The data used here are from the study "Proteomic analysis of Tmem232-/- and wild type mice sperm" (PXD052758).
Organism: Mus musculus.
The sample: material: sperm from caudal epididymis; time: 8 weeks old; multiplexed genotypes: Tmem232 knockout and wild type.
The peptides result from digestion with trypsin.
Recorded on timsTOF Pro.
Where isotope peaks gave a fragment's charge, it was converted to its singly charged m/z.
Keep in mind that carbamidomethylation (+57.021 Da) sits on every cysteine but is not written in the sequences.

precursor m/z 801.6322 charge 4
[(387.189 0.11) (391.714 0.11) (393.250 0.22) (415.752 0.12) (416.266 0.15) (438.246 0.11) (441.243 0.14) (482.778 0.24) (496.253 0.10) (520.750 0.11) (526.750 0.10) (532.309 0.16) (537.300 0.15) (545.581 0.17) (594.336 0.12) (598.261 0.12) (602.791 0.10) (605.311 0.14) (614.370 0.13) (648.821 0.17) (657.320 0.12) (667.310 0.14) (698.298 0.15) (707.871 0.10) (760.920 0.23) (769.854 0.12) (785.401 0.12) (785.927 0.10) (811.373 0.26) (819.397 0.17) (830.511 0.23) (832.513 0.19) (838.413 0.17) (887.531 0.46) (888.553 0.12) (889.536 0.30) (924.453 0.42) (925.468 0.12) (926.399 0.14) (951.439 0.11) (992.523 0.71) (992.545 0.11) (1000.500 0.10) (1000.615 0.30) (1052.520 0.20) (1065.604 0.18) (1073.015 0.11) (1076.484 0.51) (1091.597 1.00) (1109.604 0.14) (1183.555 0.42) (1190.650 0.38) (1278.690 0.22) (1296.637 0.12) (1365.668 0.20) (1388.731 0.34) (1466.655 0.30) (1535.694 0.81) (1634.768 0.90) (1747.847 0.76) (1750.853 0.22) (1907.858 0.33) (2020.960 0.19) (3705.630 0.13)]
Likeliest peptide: DVMQSHLLQMLCLVAMEKPATTDSDDVR, 90%
Intensity explained: 37%; Bond coverage: 13 of 27; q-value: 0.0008; Source protein: Glucose-6-phosphate 1-dehydrogenase 2 (G6pd2, P97324); Protein positions: 258-285; Protein's organism: Mus musculus; Neutral mass: 3202.500 Da; Stretches of unproven order: D1-Q4, S5-H6, A15-M16, P19-R28
Peak annotations: 602.791 = y_11 2+, 648.821 = b_11 2+, 667.310 = y_12 2+, 698.298 = b_6, 811.373 = b_7, 924.453 = b_8, 1052.520 = b_9, 1076.484 = y_10, 1183.555 = b_10, 1296.637 = b_11, 1365.668 = y_24 2+, 1535.694 = y_14, 1634.768 = y_15, 1747.847 = y_16, 1907.858 = y_17, 2020.960 = y_18